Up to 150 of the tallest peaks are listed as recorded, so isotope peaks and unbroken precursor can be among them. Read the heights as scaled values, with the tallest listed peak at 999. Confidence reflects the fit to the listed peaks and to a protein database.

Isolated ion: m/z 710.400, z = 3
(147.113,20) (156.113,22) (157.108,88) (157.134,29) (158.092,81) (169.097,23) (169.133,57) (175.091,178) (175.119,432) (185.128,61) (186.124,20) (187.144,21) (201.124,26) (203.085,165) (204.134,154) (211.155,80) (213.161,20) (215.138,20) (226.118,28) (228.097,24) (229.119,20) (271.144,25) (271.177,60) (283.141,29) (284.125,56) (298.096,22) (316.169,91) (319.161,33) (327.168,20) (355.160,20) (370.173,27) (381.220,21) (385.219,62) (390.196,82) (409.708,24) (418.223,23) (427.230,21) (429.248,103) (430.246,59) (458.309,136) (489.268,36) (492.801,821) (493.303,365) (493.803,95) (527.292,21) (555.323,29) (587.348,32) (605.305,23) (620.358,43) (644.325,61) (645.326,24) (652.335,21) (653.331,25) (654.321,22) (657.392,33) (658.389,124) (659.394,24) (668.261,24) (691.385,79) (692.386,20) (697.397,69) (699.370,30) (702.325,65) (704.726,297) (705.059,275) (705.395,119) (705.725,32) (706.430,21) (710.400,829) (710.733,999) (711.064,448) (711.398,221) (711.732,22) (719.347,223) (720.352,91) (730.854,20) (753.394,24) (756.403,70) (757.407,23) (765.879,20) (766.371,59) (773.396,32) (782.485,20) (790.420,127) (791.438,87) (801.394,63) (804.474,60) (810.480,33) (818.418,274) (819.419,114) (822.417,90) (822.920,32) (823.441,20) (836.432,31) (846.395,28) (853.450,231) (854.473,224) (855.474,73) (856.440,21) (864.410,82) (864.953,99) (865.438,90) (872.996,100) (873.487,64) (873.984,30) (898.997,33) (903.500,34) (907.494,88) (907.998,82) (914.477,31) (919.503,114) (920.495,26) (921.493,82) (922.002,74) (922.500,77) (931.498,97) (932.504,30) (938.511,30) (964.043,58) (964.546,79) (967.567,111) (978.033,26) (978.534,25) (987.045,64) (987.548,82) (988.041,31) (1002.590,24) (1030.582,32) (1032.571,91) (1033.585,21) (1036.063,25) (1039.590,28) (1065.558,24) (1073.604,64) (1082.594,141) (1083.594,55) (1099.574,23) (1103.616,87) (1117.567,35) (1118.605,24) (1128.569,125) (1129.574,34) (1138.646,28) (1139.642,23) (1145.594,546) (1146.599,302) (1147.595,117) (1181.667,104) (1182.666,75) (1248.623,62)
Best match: RVEYGNVIVDLGRAEGIIR
Certainty: 99%
Modified residues: none
Molecular formula: C93H157N29O28
Calculated mass: 2128.1753 Da
Peak identities: parent(3+)+i at 710.733, parent(3+) at 710.400, y9(2+) at 492.801, b10 at 1145.594, parent(3+)+2i at 711.064, y1 at 175.119, y9(2+)+i at 493.303, b10+i at 1146.599, parent-17(3+) at 704.726, parent-17(3+)+i at 705.059, b7 at 818.418, b6 at 719.347, parent(3+)+3i at 711.398, y10-17 at 1082.594, y4 at 458.309, a7 at 790.420, b10-17 at 1128.569, y6 at 658.389, parent-17(3+)+2i at 705.395, b10+2i at 1147.595, b7+i at 819.419, y9-17 at 967.567, y11-17 at 1181.667, y16(2+) at 872.996, b16(2+) at 864.953, b8 at 931.498, y9(2+)+2i at 493.803, b6+i at 720.352, y1-18 at 157.108, y18(2+)+i at 987.548, b17(2+) at 921.493, y1-17 at 158.092, b17(2+)+2i at 922.500, y11-17+i at 1182.666, b17(2+)+i at 922.002, b6-17 at 702.325, y18(2+) at 987.045, b7-17 at 801.394, b3 at 385.219, y2-17 at 271.177, y10-17+i at 1083.594, b10-17+i at 1129.574, a8 at 903.500, parent-17(3+)+3i at 705.725, y5 at 587.348, b8-17 at 914.477, y18(2+)+2i at 988.041, b8+i at 932.504, internal VE-28 at 201.124, b18(2+) at 978.033, b18(2+)+i at 978.534, y6+i at 659.394, b7(2+) at 409.708, b5 at 605.305, b16-17(2+) at 856.440, internal VI at 213.161, internal VE at 229.119

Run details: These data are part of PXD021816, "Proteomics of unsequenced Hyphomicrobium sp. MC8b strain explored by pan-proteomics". The biological source of the sample is Hyphomicrobium sp. MC8b. Sample details: strain: MC8b; material: cells; medium: mineral minimal medium; time: exponential phase; genome: PRJEB40967. The peptides result from digestion with trypsin. The instrument was Q Exactive HF.